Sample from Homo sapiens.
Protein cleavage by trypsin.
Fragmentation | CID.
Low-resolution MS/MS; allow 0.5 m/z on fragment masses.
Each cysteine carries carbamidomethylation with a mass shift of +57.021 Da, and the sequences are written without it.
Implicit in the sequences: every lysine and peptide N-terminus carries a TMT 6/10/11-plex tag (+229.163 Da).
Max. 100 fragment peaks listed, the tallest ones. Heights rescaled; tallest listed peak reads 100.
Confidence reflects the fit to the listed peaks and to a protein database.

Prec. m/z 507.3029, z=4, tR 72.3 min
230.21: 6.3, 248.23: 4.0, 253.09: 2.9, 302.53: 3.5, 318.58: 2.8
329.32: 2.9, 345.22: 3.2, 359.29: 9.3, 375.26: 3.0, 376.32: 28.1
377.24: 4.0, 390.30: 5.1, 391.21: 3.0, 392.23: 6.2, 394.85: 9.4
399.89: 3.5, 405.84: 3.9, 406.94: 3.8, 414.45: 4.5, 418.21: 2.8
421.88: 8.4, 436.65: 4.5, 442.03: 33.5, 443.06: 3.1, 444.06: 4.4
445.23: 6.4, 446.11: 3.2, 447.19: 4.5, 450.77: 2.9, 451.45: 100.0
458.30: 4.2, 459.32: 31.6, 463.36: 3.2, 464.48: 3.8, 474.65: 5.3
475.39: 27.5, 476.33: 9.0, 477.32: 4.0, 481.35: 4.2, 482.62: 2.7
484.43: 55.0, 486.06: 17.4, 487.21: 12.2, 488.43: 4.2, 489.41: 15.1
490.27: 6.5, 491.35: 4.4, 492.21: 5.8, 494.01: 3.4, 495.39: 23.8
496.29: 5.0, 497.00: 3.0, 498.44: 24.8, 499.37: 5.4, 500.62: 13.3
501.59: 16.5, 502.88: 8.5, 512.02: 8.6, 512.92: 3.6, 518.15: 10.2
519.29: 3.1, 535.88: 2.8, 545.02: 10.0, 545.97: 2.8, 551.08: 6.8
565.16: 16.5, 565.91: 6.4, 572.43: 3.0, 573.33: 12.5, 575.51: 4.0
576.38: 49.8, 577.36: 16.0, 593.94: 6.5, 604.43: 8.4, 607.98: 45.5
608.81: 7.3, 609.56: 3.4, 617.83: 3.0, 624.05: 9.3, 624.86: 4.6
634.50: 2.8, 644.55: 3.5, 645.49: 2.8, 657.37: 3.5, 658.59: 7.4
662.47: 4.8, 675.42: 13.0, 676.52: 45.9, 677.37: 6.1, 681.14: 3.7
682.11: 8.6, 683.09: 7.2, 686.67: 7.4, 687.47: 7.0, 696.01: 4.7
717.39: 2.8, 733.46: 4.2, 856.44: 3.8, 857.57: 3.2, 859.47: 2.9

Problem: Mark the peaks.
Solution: 376.32 y1+ +K | 475.39 y2+ +V | 576.38 y3+ +T | 675.42 y4+ +V | 442.03 y6++ +AH | 359.29 b1+ +E | 495.39 b5++ | 607.98 b8++ +PGA | 676.52 b9++ +H | 451.45 b9+++ | 484.43 b10+++ +V | 518.15 b11+++ +T | 502.88 prec-H2O++++ | 377.24 y1+ M+1 | 476.33 y2+ M+1 | 577.36 y3+ M+1

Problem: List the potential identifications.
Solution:
1) EESGKPGAHVTVK, probability 90%
2) FRAALRDYETVVK, probability 5%
The evidence is split between these peptides.

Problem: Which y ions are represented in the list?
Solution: y1, y2, y3, y4 and y6.

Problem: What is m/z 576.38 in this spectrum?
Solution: The signal at m/z 576.38 is annotated y3+: the last 3 residues (TVK), charge 1+.

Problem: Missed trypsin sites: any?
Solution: No missed cleavages.

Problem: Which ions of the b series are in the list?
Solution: b1, b5, b8, b9, b10 and b11.